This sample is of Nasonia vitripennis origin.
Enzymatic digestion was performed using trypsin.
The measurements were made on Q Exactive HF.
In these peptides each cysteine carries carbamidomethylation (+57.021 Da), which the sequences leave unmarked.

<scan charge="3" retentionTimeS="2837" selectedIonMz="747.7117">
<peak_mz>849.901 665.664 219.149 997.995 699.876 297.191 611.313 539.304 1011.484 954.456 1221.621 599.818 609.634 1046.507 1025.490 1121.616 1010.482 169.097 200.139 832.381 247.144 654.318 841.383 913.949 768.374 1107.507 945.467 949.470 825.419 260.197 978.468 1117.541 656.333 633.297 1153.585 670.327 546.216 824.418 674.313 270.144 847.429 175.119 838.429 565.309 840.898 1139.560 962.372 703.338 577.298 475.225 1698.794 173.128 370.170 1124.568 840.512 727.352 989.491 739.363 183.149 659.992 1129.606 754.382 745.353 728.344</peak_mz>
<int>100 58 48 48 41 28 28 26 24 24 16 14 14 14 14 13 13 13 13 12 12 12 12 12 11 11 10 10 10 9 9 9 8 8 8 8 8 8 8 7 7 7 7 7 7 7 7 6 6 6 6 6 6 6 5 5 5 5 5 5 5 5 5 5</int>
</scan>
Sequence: FVPAKPFDADKAWNDHLNR [99%]
Mods: none | Elemental formula: C103H149N29O28 | Calculated monoisotopic mass: 2240.1127 Da | Taxon: Nasonia vitripennis | Residues whose order the peaks leave open: F1-V2, P6-D8, A9-D10, N14-D15, H16-N18
What each peak is:
169.097  int(PA)
175.119  y1
200.139  int(AK)
219.149  a2
247.144  b2
297.191  int(PAK)
539.304  y4
546.216  int(PFDAD)
577.298  y9++
599.818  b11-H2O++
665.664  y17+++
670.327  y11++
674.313  int(PFDADK)
768.374  y6
840.898  y14-H2O++
841.383  y14-NH3++
849.901  y14++
913.949  y15++
949.470  y16++
954.456  y7
997.995  y17++
1025.490  y8
1153.585  y9
1698.794  y14